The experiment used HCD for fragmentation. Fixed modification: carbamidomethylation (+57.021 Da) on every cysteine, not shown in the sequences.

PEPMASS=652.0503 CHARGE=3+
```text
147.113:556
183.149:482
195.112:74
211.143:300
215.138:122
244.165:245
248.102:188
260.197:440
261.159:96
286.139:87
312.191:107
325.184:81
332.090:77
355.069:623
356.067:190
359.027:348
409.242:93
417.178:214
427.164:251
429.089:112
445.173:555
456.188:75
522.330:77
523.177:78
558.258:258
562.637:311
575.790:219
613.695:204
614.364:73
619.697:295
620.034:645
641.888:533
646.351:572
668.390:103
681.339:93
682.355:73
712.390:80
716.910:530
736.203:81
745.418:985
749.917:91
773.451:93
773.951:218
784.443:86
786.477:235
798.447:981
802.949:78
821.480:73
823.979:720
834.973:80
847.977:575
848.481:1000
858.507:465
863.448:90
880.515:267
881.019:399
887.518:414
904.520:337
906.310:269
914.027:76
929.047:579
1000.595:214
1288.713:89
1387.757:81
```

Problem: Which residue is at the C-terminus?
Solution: The residue is lysine (K).

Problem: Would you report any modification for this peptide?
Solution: No reportable modification.

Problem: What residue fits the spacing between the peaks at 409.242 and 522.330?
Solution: A gap of 113.088 fits leucine or isoleucine (L/I), residue mass 113.084.

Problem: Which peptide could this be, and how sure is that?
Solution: PPLTLEGIQDRVLYVLK
Reliability: 0.99

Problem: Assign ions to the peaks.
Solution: 147.113: y1; 260.197: y2; 773.451: y13++; 823.979: y14++; 880.515: y15++; 929.047: y16++; 619.697: y16+++; 195.112: b2; 409.242: b4; 522.330: b5; 821.480: b8; 716.910: b13++; 798.447: b14++; 847.977: b15++; 904.520: b16++; 312.191: PLT internal; 620.034: y16+++ isotope; 848.481: b15++ isotope; 881.019: y15++ isotope